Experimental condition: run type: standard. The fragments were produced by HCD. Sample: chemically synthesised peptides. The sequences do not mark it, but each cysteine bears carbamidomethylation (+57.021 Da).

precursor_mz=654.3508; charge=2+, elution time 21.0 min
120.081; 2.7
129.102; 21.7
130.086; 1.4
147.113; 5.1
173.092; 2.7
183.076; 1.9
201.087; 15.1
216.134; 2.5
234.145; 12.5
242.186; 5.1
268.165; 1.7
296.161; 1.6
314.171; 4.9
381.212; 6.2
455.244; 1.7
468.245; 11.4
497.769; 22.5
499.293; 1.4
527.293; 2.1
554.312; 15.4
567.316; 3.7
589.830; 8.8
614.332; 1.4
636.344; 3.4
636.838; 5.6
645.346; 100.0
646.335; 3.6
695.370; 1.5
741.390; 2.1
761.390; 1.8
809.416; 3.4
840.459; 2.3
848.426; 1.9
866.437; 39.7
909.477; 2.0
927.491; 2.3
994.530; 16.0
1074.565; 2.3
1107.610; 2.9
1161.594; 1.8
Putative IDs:
  EAIKGNQVSFSK | very high, 99%
Elemental formula: C57H94N16O19; Mass error: -0.8 ppm; Bond coverage: 11 of 11
Matched peaks: 120.081 imm(F) | 129.102 y1-H2O | 130.086 y1-NH3 | 147.113 y1 | 173.092 a2 | 183.076 b2-H2O | 201.087 b2 | 216.134 y2-H2O | 234.145 y2 | 242.186 internal IK | 296.161 b3-H2O | 314.171 b3 | 381.212 y3 | 455.244 b9-H2O(2+) | 468.245 y4 | 497.769 y9(2+) | 554.312 y10(2+) | 567.316 y5 | 589.830 y11(2+) | 645.346 precursor-H2O(2+) | 695.370 y6 | 741.390 b7 | 809.416 y7 | 840.459 b8 | 848.426 y8-H2O | 866.437 y8 | 909.477 b9-H2O | 927.491 b9 | 994.530 y9 | 1074.565 b10 | 1107.610 y10 | 1161.594 b11